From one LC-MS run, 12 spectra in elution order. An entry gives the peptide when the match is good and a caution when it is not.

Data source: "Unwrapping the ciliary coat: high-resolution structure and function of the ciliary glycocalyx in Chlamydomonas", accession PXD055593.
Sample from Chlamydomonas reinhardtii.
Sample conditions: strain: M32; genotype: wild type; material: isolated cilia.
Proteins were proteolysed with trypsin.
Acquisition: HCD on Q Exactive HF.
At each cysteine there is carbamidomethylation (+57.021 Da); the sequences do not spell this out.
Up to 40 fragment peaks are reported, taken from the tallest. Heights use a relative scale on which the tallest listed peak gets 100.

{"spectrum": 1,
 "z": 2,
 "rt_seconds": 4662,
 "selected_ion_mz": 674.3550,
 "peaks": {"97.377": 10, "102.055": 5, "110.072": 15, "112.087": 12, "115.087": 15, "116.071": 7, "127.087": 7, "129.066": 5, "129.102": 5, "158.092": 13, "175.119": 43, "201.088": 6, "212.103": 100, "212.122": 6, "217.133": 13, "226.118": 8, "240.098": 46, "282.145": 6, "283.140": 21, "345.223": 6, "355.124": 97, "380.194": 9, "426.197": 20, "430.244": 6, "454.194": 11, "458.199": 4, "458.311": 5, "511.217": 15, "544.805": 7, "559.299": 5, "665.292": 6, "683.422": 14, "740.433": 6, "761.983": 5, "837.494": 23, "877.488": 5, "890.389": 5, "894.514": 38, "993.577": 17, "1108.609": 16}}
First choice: QE(-18.01)DVGPGPQLAVR - 0.85 or something else - 0.15
PTMs: dehydration on E2
Precursor mass error: +0.9 ppm
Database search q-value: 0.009
Protein: Uncharacterized protein (CHLRE_08g375050v5, A8IZF3)
Residues: 133-145
Order not fixed by the main ion series: Q1-E2, P8-Q9, A11-V12
Fragment assignments:
ion	m/z
y1 +R	175.119
y3 +AV	345.223
y4 +L	458.311
y6 +PQ	683.422
y7 +G	740.433
y8 +P	837.494
y9 +G	894.514
y10 +V	993.577
y11 +D	1108.609
b2 +QE(-18.01)	240.098
b3 +D	355.124
b4 +V	454.194
b5 +G	511.217
b7 +PG	665.292
b9 +PQ	890.389
y1-NH3	158.092
y9-NH3	877.488
a2	212.103
a4	426.197
int. PQ	226.118
int. GPQ	283.140
int. PGPQ	380.194
imm R-NH3	112.087

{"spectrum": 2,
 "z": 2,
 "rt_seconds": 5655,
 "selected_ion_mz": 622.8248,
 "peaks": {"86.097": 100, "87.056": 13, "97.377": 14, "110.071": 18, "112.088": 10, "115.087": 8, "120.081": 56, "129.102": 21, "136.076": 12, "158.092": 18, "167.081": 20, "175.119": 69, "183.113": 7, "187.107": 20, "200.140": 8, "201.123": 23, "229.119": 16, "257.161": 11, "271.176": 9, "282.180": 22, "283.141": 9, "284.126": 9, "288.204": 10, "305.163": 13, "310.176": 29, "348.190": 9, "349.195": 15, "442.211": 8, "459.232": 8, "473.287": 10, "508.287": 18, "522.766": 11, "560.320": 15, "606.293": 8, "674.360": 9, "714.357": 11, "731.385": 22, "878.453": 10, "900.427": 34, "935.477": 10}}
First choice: ID(-18.01)VGFGNSANLR - 0.40 or something else - 0.60
Fragment assignments:
ion	m/z
y1 +R	175.119
y2 +L	288.204
y4 +AN	473.287
y5 +S	560.320
y6 +N	674.360
y7 +G	731.385
y8 +F	878.453
y9 +G	935.477
b3 +ID(-18.01)V	310.176
y1-NH3	158.092
y2-NH3	271.176
y7-NH3	714.357
y9-H2O^2	459.232
b4-H2O	349.195
a2	183.113
a3	282.180
imm L/I	86.097
imm N	87.056
imm R-NH3	112.088
imm F	120.081

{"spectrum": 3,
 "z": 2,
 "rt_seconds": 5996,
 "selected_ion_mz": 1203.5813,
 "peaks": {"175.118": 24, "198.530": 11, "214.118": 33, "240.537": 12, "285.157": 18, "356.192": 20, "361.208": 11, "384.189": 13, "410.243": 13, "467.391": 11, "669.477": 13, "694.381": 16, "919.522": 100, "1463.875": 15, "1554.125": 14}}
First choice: AAAAAAEESGEEITADPKPHVWR - 0.90
PTMs: none
Precursor mass error: -5.4 ppm
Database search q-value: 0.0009
Protein: Flagellar radial spoke protein 1 (RSP1, Q27YU0)
Residues: 504-526
Termini: one end was not made by the enzyme
Order not fixed by the main ion series: A6-D16, P17-K18, P19-W22
Fragment assignments:
ion	m/z
y1 +R	175.118
y5	694.381
y7 +PK	919.522
b3 +AAA	214.118
b4 +A	285.157
b5 +A	356.192

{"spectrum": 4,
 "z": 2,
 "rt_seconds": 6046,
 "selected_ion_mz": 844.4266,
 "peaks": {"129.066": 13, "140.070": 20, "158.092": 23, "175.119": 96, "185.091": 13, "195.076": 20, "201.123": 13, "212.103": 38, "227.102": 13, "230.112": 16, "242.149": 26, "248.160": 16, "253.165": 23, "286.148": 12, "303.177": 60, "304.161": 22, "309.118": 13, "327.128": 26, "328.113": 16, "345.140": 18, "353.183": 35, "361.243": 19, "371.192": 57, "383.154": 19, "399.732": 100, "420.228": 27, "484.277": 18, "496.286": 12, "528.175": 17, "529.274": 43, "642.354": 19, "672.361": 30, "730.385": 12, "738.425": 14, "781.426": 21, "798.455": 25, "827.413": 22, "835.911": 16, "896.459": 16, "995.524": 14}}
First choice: QTDMSLVDLRPEQR - 0.90
PTMs: none
Precursor mass error: +1.6 ppm
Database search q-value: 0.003
Protein: Uncharacterized protein (CHLRE_11g467561v5, A8JF23)
Residues: 104-117
Termini: one end was not made by the enzyme
Order not fixed by the main ion series: Q1-T2, M4-D8, L9-R10, P11-E12
Fragment assignments:
ion	m/z
y1 +R	175.119
y2 +Q	303.177
y4 +PE	529.274
y6 +LR	798.455
y11^2	672.361
b2 +QT	230.112
b3 +D	345.140
y1-NH3	158.092
y2-NH3	286.148
y6-NH3	781.426
y7-NH3	896.459
y8-NH3	995.524
b2-H2O	212.103
b3-H2O	327.128
b3-NH3	328.113
precursor-NH3^2	835.911
int. SL	201.123
int. PE	227.102
int. LRPE	496.286

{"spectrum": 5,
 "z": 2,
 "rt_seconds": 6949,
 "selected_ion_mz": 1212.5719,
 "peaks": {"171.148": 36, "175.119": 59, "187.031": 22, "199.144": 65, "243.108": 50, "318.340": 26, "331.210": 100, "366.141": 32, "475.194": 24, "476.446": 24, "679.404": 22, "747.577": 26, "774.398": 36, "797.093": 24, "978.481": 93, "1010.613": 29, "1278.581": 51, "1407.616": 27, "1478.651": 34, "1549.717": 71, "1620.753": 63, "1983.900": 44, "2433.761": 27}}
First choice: VVNQPEHAAAEGQDWFAQDVGR - 0.90
PTMs: none
Precursor mass error: +1.6 ppm
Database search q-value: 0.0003
Protein: Dynein axonemal heavy chain 7 (CHLRE_05g244250v5, A0A2K3DSC5)
Residues: 440-461
Termini: one end was not made by the enzyme
Order not fixed by the main ion series: N3-Q4, P5-H7, G12-D14, W15-D19, V20-G21
Fragment assignments:
ion	m/z
y1 +R	175.119
y3 +VG	331.210
y8	978.481
y11 +GQD	1278.581
y12 +E	1407.616
y13 +A	1478.651
y14 +A	1549.717
y15 +A	1620.753
y18 +PEH	1983.900
b2 +VV	199.144
y7-H2O	774.398
a2	171.148
int. NQ	243.108

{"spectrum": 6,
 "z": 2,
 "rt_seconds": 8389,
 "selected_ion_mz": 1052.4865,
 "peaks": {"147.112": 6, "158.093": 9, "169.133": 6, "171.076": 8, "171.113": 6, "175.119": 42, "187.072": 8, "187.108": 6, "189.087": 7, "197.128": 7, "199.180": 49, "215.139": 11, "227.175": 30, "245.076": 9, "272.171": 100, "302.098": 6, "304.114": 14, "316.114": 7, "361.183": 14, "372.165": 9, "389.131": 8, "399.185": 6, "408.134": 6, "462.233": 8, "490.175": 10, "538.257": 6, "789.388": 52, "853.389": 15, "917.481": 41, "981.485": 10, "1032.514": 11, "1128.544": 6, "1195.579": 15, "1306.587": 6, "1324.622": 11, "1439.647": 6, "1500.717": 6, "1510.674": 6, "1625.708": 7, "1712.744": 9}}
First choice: LLTSDADEYDKPFM(+15.99)TGER - 0.90
PTMs: oxidation on M14
Precursor mass error: +5.6 ppm
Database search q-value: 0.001
Termini: one end was not made by the enzyme
Order not fixed by the main ion series: T3-D10, P12-M14, G16-E17
Fragment assignments:
ion	m/z
y1 +R	175.119
y3 +GE	361.183
y4 +T	462.233
y7 +PFM(+15.99)	853.389
y8 +K	981.485
b2 +LL	227.175
y1-NH3	158.093
y7-CH4SO	789.388
y8-CH4SO	917.481
y9-CH4SO	1032.514
y10-CH4SO	1195.579
y11-CH4SO	1324.622
y12-CH4SO	1439.647
y13-CH4SO	1510.674
y15-CH4SO	1712.744
b14-NH3	1625.708
a2	199.180
int. DAD	302.098
int. TSD	304.114
int. ADE	316.114
int. SDAD	389.131

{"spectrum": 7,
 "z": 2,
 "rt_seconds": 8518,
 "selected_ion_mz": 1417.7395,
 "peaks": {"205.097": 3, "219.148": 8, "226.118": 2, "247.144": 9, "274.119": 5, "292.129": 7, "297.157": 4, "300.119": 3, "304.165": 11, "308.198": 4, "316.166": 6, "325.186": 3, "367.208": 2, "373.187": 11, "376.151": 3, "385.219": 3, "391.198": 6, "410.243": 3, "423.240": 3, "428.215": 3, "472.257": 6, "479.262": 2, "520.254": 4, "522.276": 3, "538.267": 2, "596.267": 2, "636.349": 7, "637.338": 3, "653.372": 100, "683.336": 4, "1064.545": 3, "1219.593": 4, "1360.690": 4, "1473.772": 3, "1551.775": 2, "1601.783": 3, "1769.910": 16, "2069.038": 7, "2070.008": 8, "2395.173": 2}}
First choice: FVGFSVKPSDPQAITFTATADPGPLNR via the M+1 peak - 0.85 or something else - 0.15
PTMs: none
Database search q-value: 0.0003
Protein: Flagellar associated protein (CHLRE_02g081050v5, A0A2K3E0J7)
Residues: 178-204
Order not fixed by the main ion series: F1-V2, F4-S5, P8-D10, P11-A13, T15-D21, P22-R27
Fragment assignments:
ion	m/z
y6	653.372
y17	1769.910
y20 +PSD	2069.038
b2 +FV	247.144
b3 +G	304.165
b5 +FS	538.267
b6 +V	637.338
b10	1064.545
b13 +PQA	1360.690
b14 +I	1473.772
y3-NH3	385.219
y6-NH3	636.349
b5-H2O	520.254
a2	219.148
int. GF	205.097
int. PQ	226.118
int. GFS-H2O	274.119
int. GFS	292.129
int. PQA	297.157
int. PSD	300.119
int. PLN	325.186
int. VGFS	391.198
int. PQAI	410.243
int. KPSD	428.215
int. PGPLN	479.262
int. PSDPQA	596.267

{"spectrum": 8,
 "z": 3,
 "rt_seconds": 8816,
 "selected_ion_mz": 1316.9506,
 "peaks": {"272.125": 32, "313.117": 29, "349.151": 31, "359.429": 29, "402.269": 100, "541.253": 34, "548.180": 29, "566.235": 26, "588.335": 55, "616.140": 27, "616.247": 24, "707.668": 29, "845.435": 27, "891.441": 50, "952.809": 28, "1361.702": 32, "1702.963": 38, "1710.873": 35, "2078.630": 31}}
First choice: AGLCTQTYYGHQNSCN(+0.98)GVSFNILGTQLASTDADGVVK via the M+1 peak - 0.35 or AGLCTQTYYGHQNSCNGVSFNILGTQLASTDADGVVK via the M+2 peak - 0.10 or AGLCTQTYYGHQNSCNGVSFN(+0.98)ILGTQLASTDADGVVK via the M+1 peak - 0.05 or AGLCTQTYYGHQN(+0.98)SCNGVSFNILGTQLASTDADGVVK via the M+1 peak - 0.05 or something else - 0.45
Fragment assignments (top candidate):
ion	m/z
y4	402.269
y6 +AD	588.335
y9 +STD	891.441
y14	1361.702
int. N(+0.98)GV	272.125
int. SFN	349.151

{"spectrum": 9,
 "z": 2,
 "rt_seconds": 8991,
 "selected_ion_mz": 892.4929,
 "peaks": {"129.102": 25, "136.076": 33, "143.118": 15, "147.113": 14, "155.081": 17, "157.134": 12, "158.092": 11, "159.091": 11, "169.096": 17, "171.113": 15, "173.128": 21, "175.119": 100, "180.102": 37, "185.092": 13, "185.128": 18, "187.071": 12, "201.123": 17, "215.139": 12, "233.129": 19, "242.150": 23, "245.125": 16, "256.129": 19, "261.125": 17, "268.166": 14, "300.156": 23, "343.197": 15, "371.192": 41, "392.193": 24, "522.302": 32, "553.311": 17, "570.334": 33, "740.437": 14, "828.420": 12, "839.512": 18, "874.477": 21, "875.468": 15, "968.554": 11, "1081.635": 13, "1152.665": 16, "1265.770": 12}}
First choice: LM(+15.99)EGALALEVAVPGLQR via the M+1 peak - 0.99
PTMs: oxidation on M2
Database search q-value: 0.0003
Protein: MIR domain-containing protein (CHLRE_16g665450v5, A0A2K3CTW4)
Residues: 2188-2204
Order not fixed by the main ion series: L1-M2, E3-A5, A11-V12, P13-Q16
Fragment assignments:
ion	m/z
y1 +R	175.119
y5	570.334
y7 +AV	740.437
y8 +V	839.512
y9 +E	968.554
y10 +L	1081.635
y11 +A	1152.665
y12 +L	1265.770
b2 +LM(+15.99)	261.125
y1-NH3	158.092
y5-NH3	553.311
a2	233.129
int. GAL	242.150
int. AVP	268.166
int. EVA	300.156
int. EGAL	371.192

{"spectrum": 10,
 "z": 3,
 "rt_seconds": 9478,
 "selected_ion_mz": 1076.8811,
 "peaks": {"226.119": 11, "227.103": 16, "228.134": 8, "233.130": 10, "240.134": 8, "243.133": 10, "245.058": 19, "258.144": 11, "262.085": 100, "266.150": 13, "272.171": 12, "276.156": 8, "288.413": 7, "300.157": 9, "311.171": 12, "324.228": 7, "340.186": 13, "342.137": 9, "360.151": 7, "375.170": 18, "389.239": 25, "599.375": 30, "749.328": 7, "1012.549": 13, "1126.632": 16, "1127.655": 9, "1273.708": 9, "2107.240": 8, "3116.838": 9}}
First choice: NM(+15.99)LSSQGSFTETELGEVKFPEISTPILEK via the M+1 peak - 0.90
PTMs: oxidation on M2
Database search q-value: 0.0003
Protein: Elongin-C (CHLRE_01g061442v5, A8JCS9)
Residues: 31-59
Order not fixed by the main ion series: N1-M2, S4-K18, P20-T24, P25-I26, E28-K29
Fragment assignments:
ion	m/z
y2 +EK	276.156
y3 +L	389.239
y5 +PI	599.375
y10	1126.632
y11 +F	1273.708
b2 +NM(+15.99)	262.085
b3 +L	375.170
y2-H2O	258.144
y9-NH3	1012.549
b2-NH3	245.058
b3-CH4SO	311.171
int. PE	227.103
int. EL	243.133
int. ELG	300.157
int. PIL	324.228
int. PEI	340.186
int. SSQG	360.151

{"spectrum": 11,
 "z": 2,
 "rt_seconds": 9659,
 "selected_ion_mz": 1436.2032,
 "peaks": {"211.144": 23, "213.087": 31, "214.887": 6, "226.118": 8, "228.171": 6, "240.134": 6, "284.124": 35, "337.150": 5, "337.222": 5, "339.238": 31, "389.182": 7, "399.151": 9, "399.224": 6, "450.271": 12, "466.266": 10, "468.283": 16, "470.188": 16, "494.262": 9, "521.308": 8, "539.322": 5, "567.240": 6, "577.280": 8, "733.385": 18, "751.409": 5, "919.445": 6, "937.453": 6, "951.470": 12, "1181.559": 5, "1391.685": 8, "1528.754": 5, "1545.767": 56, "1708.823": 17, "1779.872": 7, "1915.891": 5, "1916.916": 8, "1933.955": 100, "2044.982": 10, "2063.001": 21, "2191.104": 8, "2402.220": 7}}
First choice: ADPDAPLKEPGAYPGPLTELNFWSER via the M+1 peak - 0.99
PTMs: none
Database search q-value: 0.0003
Order not fixed by the main ion series: A1-P3, P10-G11, P14-G15, P16-L17, T18-E19, L20-F22, W23-R26
Fragment assignments:
ion	m/z
y4	577.280
y7 +LNF	951.470
y9 +TE	1181.559
y11 +PL	1391.685
y13 +PG	1545.767
y14 +Y	1708.823
y15 +A	1779.872
y17 +PG	1933.955
y18 +E	2063.001
y19 +K	2191.104
b3 +ADP	284.124
b4 +D	399.151
b5 +A	470.188
b6 +P	567.240
b9 +LKE	937.453
y13-NH3	1528.754
y17-NH3	1916.916
y18-H2O	2044.982
b9-H2O	919.445
int. PL	211.144
int. DP	213.087
int. PGA	226.118
int. PLK	339.238
int. PGAY	389.182
int. PGPLT	466.266
int. PLKE	468.283
int. PDAPL	494.262

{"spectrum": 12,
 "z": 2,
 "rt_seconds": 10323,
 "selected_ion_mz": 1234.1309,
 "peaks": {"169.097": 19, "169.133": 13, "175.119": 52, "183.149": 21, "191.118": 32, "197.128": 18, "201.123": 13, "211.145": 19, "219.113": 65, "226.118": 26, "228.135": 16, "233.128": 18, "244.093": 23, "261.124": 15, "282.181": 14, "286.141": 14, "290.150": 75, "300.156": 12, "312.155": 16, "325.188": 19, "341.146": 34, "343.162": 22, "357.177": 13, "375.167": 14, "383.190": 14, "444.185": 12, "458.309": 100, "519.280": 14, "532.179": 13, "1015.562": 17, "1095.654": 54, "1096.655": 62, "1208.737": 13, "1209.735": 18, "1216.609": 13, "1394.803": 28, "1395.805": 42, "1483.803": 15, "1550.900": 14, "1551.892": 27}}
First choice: AFAMYDTDGVGEIPALQLDGLLR via the M+2 peak - 0.90
PTMs: none
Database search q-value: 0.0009
Protein: EF-hand domain-containing protein (CHLRE_12g509350v5, A0A2K3D2Q7)
Residues: 307-329
Order not fixed by the main ion series: A1-F2, M4-D8, G9-V10, G11-E12, P14-D19, G20-L22
Fragment assignments:
ion	m/z
y1 +R	175.119
y4 +GLL	458.309
y10	1095.654
y11 +I	1208.737
y13 +GE	1394.803
y15 +GV	1550.900
b2 +AF	219.113
b3 +A	290.150
a2	191.118
int. PA	169.097
int. IP-CO	183.149
int. IP	211.145
int. IPA	282.181
int. VGE	286.141
int. GEI	300.156
int. GVGE	343.162
int. QLD	357.177
y10 13C	1096.655
y11 13C	1209.735
y13 13C	1395.805
y15 13C	1551.892